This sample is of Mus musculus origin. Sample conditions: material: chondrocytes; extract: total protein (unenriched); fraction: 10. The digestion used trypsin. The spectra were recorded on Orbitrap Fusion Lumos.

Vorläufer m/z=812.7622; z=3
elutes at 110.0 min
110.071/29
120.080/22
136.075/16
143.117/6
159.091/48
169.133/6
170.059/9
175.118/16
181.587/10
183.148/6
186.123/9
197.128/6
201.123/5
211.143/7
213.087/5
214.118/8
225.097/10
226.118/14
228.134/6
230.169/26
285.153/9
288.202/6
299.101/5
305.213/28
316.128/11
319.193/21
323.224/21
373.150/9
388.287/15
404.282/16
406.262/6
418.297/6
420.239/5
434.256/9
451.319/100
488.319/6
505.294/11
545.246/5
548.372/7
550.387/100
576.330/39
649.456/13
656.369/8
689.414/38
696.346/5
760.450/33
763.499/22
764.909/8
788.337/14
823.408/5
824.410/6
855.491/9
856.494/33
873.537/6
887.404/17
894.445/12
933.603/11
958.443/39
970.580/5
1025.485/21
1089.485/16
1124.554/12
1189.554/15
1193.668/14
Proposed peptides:
#1 YM[Oxidation]HSGPVVAMVWEGLNVVK[TMTpro] | low
#2 YMHSGP[Oxidation]VVAMVWEGLNVVK[TMTpro] | very low
#3 YMH[Oxidation]SGPVVAMVWEGLNVVK[TMTpro] | very low
Precursor neutral mass: 2435.265 Da
Interpreted peaks under the best match:
110.071/29 [imm. H]
120.080/22 [?]
136.075/16 [imm. Y]
143.117/6 [?]
159.091/48 [imm. W]
169.133/6 [int(PV-CO)]
170.059/9 [?]
175.118/16 [?]
181.587/10 [?]
183.148/6 [?]
186.123/9 [int(NV-CO)]
197.128/6 [int(PV)]
201.123/5 [?]
211.143/7 [?]
213.087/5 [?]
214.118/8 [int(NV)]
225.097/10 [int(HS)]
226.118/14 [?]
228.134/6 [int(LN)]
230.169/26 [?]
285.153/9 [int(GLN)]
288.202/6 [?]
299.101/5 [?]
305.213/28 [intact tag]
316.128/11 [int(WE)]
319.193/21 [?]
323.224/21 [?]
373.150/9 [int(WEG)]
388.287/15 [?]
404.282/16 [?]
406.262/6 [?]
418.297/6 [?]
420.239/5 [?]
434.256/9 [?]
451.319/100 [y1+]
488.319/6 [?]
505.294/11 [?]
545.246/5 [b10++]
548.372/7 [?]
550.387/100 [y2+]
576.330/39 [?]
649.456/13 [y3+]
656.369/8 [?]
689.414/38 [?]
696.346/5 [?]
760.450/33 [?]
763.499/22 [y4+]
764.909/8 [?]
788.337/14 [b7+]
823.408/5 [b8-CH4SO+]
824.410/6 [b8-CH4SO+ isotope]
855.491/9 [?]
856.494/33 [?]
873.537/6 [?]
887.404/17 [b8+]
894.445/12 [b9-CH4SO+]
933.603/11 [y6+]
958.443/39 [b9+]
970.580/5 [?]
1025.485/21 [b10-CH4SO+]
1089.485/16 [b10+]
1124.554/12 [b11-CH4SO+]
1189.554/15 [?]
1193.668/14 [?]